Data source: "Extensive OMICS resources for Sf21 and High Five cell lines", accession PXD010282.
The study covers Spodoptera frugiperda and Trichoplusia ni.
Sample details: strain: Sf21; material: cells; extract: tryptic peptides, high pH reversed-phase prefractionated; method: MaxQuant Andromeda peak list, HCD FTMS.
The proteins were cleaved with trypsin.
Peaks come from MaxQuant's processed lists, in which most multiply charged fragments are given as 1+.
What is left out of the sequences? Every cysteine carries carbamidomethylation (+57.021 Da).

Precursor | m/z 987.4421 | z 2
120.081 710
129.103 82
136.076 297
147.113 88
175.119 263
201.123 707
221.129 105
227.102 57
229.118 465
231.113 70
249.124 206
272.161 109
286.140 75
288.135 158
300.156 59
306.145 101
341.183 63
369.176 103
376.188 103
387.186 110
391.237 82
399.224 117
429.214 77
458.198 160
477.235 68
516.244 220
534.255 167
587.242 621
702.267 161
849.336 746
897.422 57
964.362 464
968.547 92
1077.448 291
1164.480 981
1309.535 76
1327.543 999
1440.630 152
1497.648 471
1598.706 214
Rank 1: DIFTGLYSLDFDEN[Ammonia-loss]GER
Estimated confidence: leaning, 70%
Close rivals: none
Peak assignments: 175.119 y1, 458.198 y4, 587.242 y5, 702.267 y6, 849.336 y7, 964.362 y8, 1077.448 y9, 1164.480 y10, 1327.543 y11, 1440.630 y12, 1497.648 y13, 1598.706 y14, 229.118 b2, 376.188 b3, 477.235 b4, 534.255 b5, 1309.535 y11-H2O, 516.244 b5-H2O, 201.123 a2, 221.129 internal-FT-CO, 231.113 internal-FT-H2O, 249.124 internal-FT, 272.161 internal-TGL, 288.135 internal-FTG-H2O, 306.145 internal-FTG, 120.081 F immonium, 136.076 Y immonium